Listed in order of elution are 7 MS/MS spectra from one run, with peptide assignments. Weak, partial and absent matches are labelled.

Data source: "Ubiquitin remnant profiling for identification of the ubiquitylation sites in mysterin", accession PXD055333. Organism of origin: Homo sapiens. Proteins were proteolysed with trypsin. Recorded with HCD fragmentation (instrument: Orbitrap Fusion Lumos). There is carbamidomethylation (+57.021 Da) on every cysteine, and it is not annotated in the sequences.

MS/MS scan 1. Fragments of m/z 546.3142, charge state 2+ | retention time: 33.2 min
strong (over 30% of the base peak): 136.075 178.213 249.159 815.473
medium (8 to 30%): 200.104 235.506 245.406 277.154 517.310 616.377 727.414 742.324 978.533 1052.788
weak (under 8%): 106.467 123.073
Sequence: LYAQVK(+114.04)QK
Probability: 90%
Alternatives: LYAQVKQK(+114.04), 10%
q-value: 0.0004 | Residues whose order the peaks leave open: A3-Q4, K6-K8
Peak identities under the best match:
136.075  immonium Y
200.104  internal AQ
249.159  a2
277.154  b2
517.310  y3
616.377  y4
727.414  y5-NH3
815.473  y6
978.533  y7

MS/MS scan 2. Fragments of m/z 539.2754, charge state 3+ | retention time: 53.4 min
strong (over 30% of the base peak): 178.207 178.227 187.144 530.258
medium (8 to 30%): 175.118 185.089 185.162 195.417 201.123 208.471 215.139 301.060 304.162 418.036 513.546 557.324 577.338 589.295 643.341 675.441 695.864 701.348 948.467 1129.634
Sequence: TLNK(+114.04)CEILPEER
Probability: 90%
Alternatives: n/a
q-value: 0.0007 | Residues whose order the peaks leave open: T1-L2, N3-I7, P9-E10
Peak identities:
175.118  y1
187.144  a2
215.139  b2
304.162  y2
530.258  y4
643.341  y5
701.348  y10^2

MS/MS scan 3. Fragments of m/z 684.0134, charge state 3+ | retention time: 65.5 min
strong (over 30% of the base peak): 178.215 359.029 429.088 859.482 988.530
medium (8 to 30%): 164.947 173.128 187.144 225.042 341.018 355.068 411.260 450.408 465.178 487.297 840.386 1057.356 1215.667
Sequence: AM(+15.99)M(+15.99)VQK(+114.04)NIEMQLQAIR
Probability: 90%
Alternatives: n/a
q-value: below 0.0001 | Residues whose order the peaks leave open: A1-V4, Q5-K6, N7-I8, M10-L12, Q13-R16
Peak identities:
465.178  b4
487.297  y4
859.482  y7
988.530  y8
1215.667  y10

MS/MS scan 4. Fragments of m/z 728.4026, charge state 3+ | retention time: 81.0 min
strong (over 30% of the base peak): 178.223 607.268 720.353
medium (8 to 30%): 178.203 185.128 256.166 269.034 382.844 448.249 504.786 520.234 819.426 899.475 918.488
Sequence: IAAPLTK(+114.04)VDEIVVLSGDNSK
Probability: 90%
Alternatives: n/a
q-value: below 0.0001 | Residues whose order the peaks leave open: I1-A2, P4-I11, G16-K20
Peak identities:
185.128  b2
256.166  b3
520.234  y5
607.268  y6
720.353  y7
819.426  y8
918.488  y9

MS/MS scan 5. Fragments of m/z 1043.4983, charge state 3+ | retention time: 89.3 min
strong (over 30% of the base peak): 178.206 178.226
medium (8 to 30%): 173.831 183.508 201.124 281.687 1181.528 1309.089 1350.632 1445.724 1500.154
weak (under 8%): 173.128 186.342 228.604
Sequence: SLVEASSSGVSVLSLCEK(+114.04)GDAMIMEETGK
Probability: 60%
Alternatives: none of these, 40%
Peak identities:
173.128  a2
201.124  b2
1181.528  y11
1350.632  y25^2

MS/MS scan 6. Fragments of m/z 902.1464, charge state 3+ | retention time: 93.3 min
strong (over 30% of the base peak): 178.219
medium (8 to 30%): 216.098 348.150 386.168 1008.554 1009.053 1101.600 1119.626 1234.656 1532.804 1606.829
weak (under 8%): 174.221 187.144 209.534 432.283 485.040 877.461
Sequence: NTSTVVSPSLLEK(+114.04)DPAFQMITIAK
Probability: 90%
Alternatives: n/a
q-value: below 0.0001 | Residues whose order the peaks leave open: N1-T2, S3-V5, V6-S7, P8-K13, P15-A16, F17-I20, T21-K24
Peak identities:
216.098  b2
386.168  b4-H2O
432.283  y4
877.461  b16^2
1008.554  y17^2
1009.053  y17^2 iso1
1101.600  y19^2
1119.626  y10
1234.656  y11

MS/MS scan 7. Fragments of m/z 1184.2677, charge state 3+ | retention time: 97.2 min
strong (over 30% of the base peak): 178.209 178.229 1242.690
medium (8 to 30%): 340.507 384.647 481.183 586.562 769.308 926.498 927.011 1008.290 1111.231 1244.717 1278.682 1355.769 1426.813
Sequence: GYPGDYTK(+114.04)GVEITGFPEAQALGLEVFHAGTALK
Probability: 60%
Alternatives: none of these, 40%
Peak identities:
926.498  y18^2
1242.690  y12
1355.769  y13
1426.813  y14